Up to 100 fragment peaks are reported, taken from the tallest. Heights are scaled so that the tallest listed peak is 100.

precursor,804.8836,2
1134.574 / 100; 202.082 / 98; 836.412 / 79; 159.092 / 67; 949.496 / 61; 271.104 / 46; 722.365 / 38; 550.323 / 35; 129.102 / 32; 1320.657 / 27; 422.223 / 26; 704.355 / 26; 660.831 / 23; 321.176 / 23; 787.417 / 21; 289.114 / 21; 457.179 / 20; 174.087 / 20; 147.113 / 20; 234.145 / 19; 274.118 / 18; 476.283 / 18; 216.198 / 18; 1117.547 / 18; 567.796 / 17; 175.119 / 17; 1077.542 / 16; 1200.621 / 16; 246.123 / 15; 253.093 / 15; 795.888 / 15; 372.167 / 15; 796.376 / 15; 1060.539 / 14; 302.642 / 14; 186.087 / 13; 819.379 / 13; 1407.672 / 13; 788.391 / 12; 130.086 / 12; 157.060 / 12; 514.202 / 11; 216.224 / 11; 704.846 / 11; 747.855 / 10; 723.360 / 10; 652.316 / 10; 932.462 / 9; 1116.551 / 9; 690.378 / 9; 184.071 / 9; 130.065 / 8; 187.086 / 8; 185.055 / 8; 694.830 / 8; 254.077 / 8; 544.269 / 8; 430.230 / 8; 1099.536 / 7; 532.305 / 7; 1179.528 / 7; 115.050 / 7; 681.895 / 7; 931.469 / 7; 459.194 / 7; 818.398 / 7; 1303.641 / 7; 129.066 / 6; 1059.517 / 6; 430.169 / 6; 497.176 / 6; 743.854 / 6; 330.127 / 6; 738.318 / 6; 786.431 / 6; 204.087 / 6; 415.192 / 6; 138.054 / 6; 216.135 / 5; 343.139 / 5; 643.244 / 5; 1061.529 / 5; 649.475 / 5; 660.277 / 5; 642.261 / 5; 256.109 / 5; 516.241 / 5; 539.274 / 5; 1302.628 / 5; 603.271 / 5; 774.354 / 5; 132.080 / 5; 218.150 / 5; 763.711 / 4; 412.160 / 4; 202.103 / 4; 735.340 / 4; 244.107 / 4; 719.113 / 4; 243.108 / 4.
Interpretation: NSSWGQINGDKTSSK
ID confidence: 0.99
PTMs: none; Formula: C66H105N21O26; Calculated mass: 1607.7540 Da; Precursor error: -0.8 ppm; Matched intensity: 74%; Bond coverage: 13 of 14; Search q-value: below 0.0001; Protein: Expressed conserved protein (EmuJ_000756700, A0A068YCT4); Protein positions: 293-307; Protein's organism: Echinococcus multilocularis
Peak assignments: 129.102 = y1-H2O | 130.086 = y1-NH3 | 147.113 = y1 | 159.092 = immonium W | 174.087 = a2 | 184.071 = b2-H2O | 185.055 = b2-NH3 | 186.087 = int. GQ | 202.082 = b2 | 216.135 = y2-H2O | 234.145 = y2 | 244.107 = int. WG | 246.123 = int. SW-CO | 256.109 = int. SW-H2O | 271.104 = b3-H2O | 274.118 = int. SW | 289.114 = b3 | 321.176 = y3 | 372.167 = int. WGQ | 415.192 = int. NGDK | 422.223 = y4 | 457.179 = b4-H2O | 514.202 = b5-H2O | 532.305 = y5-H2O | 539.274 = y10++ | 550.323 = y5 | 567.796 = y11++ | 642.261 = b6-H2O | 643.244 = b6-NH3 | 652.316 = y12-NH3++ | 660.277 = b6 | 660.831 = y12++ | 704.355 = y13++ | 722.365 = y7 | 747.855 = y14++ | 795.888 = prec-H2O++ | 796.376 = prec-NH3++ | 818.398 = y8-H2O | 819.379 = y8-NH3 | 836.412 = y8 | 932.462 = y9-NH3 | 949.496 = y9 | 1060.539 = y10-NH3 | 1077.542 = y10 | 1116.551 = y11-H2O | 1117.547 = y11-NH3 | 1134.574 = y11 | 1302.628 = y12-H2O | 1303.641 = y12-NH3 | 1320.657 = y12 | 1407.672 = y13

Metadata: The sample is from Echinococcus multilocularis. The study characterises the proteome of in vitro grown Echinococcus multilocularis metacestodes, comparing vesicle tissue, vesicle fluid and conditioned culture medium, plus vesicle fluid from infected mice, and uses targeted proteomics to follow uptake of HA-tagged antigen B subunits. Conditions of this sample: material: metacestode vesicle tissue; method: nanoLC C18, Q Exactive, data-dependent label-free. The proteins underwent trypsin digestion. Which fragmentation method? HCD.